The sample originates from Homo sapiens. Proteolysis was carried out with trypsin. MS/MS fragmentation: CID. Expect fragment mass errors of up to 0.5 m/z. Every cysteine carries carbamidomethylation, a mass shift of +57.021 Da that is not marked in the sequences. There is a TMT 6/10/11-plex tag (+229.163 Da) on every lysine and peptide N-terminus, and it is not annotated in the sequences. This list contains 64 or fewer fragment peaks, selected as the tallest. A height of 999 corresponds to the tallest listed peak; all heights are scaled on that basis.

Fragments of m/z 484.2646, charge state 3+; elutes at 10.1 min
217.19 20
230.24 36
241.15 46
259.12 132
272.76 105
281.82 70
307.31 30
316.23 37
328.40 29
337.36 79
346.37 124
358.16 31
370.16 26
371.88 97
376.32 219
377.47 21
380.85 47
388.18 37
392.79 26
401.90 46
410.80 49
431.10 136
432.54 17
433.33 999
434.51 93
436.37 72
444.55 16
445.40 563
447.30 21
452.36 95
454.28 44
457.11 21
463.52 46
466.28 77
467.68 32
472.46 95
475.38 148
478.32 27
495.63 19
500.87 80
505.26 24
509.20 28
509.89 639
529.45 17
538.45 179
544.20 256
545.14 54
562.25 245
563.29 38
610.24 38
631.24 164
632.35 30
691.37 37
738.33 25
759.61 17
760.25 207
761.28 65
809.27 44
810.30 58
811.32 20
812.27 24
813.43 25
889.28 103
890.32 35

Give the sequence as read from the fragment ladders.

Since the precursor at m/z 484.2646 has charge 3+, its neutral mass is 1449.772 Da.

For the y series, read from the C-terminus and start from water plus a proton (19.018):
y1 376.32: +357.30 = K(+229.16)
y2 433.33: +57.01 = G
y3 562.25: +128.92 = E
y4 691.37: +129.12 = E
Last y -> MH+ (whole peptide): 759.41 = a gap (residues unknown)

In the b series, reading runs from the N-terminus and begins at a proton (1.007):
b 544.20: +543.19 = tentatively Q + W, after taking off the terminal +229.16, order unknown
b 631.24: +87.04 = S
b 760.25: +129.01 = E
b 889.28: +129.03 = E
Going from the last b ion to the whole peptide (MH+ minus water): 543.49 = tentatively K(+229.16) + W, order unknown

So far the sequence reads {543.19}SEEEGK, with masses in place of the unread parts.

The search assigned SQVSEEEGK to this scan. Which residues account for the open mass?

The gap of 543.19 is [+229.1629]-SQV, calculated 543.322.
Calculated mass 1449.772 Da; observed 1449.772 Da.

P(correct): 99%
Marked peaks:
376.32 y1 +K
433.33 y2 +G
562.25 y3 +E
691.37 y4 +E
346.37 y4++
410.80 y5++ +E
454.28 y6++ +S
544.20 b3 +SQV
631.24 b4 +S
760.25 b5 +E
889.28 b6 +E
445.40 b6++
509.89 b7++ +E
538.45 b8++ +G
358.16 y1-H2O
371.88 b5-H2O++
500.87 b7-H2O++
272.76 b3++ or y3-H2O++
377.47 y1 13C
434.51 y2 13C
545.14 b3 13C
563.29 y3 13C
632.35 b4 13C
761.28 b5 13C
890.32 b6 13C